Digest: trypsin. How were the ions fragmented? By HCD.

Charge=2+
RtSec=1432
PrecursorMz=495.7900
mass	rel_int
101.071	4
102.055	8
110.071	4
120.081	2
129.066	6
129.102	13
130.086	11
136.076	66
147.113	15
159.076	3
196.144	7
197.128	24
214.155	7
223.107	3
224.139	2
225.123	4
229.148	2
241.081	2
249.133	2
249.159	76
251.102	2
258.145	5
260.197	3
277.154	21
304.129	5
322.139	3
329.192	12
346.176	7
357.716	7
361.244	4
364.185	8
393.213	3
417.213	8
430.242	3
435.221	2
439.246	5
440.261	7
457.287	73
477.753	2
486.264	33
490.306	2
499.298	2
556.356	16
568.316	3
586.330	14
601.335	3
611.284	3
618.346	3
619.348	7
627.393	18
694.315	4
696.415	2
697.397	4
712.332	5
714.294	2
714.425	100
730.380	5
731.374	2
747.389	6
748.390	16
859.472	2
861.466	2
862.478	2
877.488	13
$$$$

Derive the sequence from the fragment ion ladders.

The neutral mass calculated from the precursor m/z 495.7900 and charge 2+ is 989.565 Da.

The y series goes from the C-terminus, and its starting value is water plus a proton (19.018):
y1 147.113: +128.095 = K
y ion 457.287: +310.174 = a gap of unknown composition
y ion 556.356: +99.069 = V
y ion 627.393: +71.037 = A
y ion 714.425: +87.032 = S
y ion 877.488: +163.063 = Y
MH+ - last y ion: 113.08 = L/I

b series (read from the N-terminus; start 1.007, a proton):
b2 277.154: +276.147 = perhaps L/I + Y (order unknown)
b3 364.185: +87.031 = S
b4 435.221: +71.036 = A

The steps fix LYSAV<gap 310.174>K, where a mass stands for residues that they leave open. Any L could be I.

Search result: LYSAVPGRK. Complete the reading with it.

The gap of 310.174 is PGR, calculated 310.175.
Calculated mass 989.566 Da; observed 989.565 Da.

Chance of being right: 0.99
Annotated peaks:
129.102	y1-H2O
130.086	y1-NH3
136.076	Y immonium
147.113	y1
159.076	SA internal
197.128	VP internal
223.107	YS-CO internal
229.148	y4++
249.159	a2
251.102	YS internal
258.145	SAV internal
277.154	b2
304.129	YSA-H2O internal
322.139	YSA internal
346.176	b3-H2O
357.716	y7++
364.185	b3
417.213	b4-H2O
430.242	y8-H2O++
435.221	b4
439.246	y8++
440.261	y4-NH3
457.287	y4
556.356	y5
627.393	y6
696.415	y7-H2O
697.397	y7-NH3
714.425	y7
859.472	y8-H2O
877.488	y8